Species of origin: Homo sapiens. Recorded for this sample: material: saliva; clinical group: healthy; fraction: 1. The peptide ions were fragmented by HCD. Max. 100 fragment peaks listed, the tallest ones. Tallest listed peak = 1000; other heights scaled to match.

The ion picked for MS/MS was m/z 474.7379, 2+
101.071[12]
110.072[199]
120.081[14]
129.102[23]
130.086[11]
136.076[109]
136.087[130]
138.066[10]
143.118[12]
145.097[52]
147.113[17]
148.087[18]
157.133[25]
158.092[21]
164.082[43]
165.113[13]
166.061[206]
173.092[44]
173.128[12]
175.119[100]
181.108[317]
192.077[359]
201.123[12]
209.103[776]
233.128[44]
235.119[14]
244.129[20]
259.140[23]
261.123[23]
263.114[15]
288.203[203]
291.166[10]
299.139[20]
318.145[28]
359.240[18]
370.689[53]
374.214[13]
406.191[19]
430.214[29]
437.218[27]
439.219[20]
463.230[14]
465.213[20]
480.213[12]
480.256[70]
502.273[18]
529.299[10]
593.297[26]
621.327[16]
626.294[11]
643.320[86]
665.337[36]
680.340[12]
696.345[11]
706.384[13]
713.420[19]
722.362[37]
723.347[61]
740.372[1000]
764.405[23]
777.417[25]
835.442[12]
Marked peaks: 110.072 is immonium H; 120.081 is immonium F; 136.076 is immonium Y; 158.092 is y(1)-NH3; 175.119 is y(1); 181.108 is a(2); 209.103 is b(2); 233.128 is int PY-CO; 235.119 is int HP; 259.140 is y(2)-NH3; 261.123 is int PY; 318.145 is int PYG; 370.689 is y(6)++; 430.214 is y(7)-H2O++; 439.219 is y(7)++; 463.230 is y(4)-NH3; 465.213 is int PYGF; 480.256 is y(4); 626.294 is y(5)-NH3; 643.320 is y(5); 722.362 is y(6)-H2O; 723.347 is y(6)-NH3; 740.372 is y(6)
Top candidate: AHPYGFTR (prob. 99%)
PTMs: none | Chemical formula: C44H61N13O11 | Calculated mass: 947.4613 Da | Bond coverage: 5 of 7 | Residues the ladder does not order: G5-T7